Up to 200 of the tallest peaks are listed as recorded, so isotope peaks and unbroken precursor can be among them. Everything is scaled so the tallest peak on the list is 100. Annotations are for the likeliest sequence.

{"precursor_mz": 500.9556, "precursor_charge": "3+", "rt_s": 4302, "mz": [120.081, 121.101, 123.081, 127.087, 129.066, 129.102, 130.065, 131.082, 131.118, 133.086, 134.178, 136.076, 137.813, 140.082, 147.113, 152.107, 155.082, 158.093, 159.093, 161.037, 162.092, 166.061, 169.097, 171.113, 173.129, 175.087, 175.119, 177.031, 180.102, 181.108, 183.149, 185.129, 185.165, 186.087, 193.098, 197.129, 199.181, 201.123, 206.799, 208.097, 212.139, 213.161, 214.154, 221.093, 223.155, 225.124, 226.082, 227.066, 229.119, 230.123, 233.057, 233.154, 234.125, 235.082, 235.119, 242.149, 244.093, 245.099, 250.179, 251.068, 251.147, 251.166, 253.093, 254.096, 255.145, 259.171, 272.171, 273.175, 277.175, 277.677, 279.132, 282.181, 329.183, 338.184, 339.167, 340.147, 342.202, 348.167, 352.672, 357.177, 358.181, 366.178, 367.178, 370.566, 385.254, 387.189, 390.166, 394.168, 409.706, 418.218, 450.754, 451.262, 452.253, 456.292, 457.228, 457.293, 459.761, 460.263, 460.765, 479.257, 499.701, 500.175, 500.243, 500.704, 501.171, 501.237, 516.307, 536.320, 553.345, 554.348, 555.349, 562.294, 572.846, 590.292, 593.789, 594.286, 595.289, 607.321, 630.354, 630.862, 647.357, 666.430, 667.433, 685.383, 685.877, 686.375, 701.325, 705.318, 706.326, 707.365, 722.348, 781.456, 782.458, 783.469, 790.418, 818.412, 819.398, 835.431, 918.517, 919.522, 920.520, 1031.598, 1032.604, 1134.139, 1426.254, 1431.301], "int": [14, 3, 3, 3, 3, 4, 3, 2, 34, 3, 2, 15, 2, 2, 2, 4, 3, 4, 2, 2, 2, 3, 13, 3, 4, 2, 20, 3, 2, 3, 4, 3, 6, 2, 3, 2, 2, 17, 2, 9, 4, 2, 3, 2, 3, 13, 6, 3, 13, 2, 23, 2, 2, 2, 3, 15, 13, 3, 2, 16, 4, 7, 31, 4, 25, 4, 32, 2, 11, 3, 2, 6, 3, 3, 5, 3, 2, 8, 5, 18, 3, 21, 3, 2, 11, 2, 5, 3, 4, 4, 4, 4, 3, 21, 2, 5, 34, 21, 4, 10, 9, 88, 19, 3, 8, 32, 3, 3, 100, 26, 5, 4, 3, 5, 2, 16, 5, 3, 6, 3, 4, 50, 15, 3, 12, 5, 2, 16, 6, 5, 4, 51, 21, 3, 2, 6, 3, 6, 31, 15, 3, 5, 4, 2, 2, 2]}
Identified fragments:
175.119  y1
272.171  y2
385.254  y3
456.292  y4
553.345  y5
277.175  y5^2
666.430  y6
781.456  y7
918.517  y8
459.761  y8^2
1031.598  y9
516.307  y9^2
572.846  y10^2
630.354  y11^2
242.149  b2
357.177  b3
835.431  b7
418.218  b7^2
158.093  y1-NH3
255.145  y2-NH3
536.320  y5-NH3
450.754  y8-H2O^2
685.383  y12-H2O^2
685.877  y12-NH3^2
225.124  b2-NH3
339.167  b3-H2O
340.147  b3-NH3
452.253  b4-H2O
409.706  b7-NH3^2
214.154  a2
329.183  a3
169.097  internal PA
185.129  internal AI
201.123  internal DL-CO
229.119  internal DL
244.093  internal QD
253.093  internal HD
282.181  internal LPA
342.202  internal DLL
366.178  internal LHD
479.257  internal DLLH
230.123  internal DL M+1
245.099  internal QD M+1
254.096  internal HD M+1
273.175  y2 M+1
277.677  y5^2 M+1
358.181  b3 M+1
367.178  internal LHD M+1
457.293  y4 M+1
460.263  y8^2 M+1
460.765  y8^2 M+2
554.348  y5 M+1
555.349  y5 M+2
630.862  y11^2 M+1
667.433  y6 M+1
686.375  y12-NH3^2 M+1
782.458  y7 M+1
919.522  y8 M+1
920.520  y8 M+2
1032.604  y9 M+1
Peptide call: LQDLLHDLPAIPR
Chance of being right: 0.99
Formula: C68H113N19O19
Error: -0.7 ppm
Matched intensity: 60%
Cleavages seen: 11 of 12
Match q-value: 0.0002
From protein: Ubiquitin-like domain-containing protein (PTSG_12544, F2UEB1)
Location: 229-241
Species: Salpingoeca rosetta
Precursor neutral mass: 1499.845 Da

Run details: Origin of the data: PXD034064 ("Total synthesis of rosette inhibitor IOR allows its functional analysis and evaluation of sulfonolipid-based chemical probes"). Cleavage enzyme: trypsin.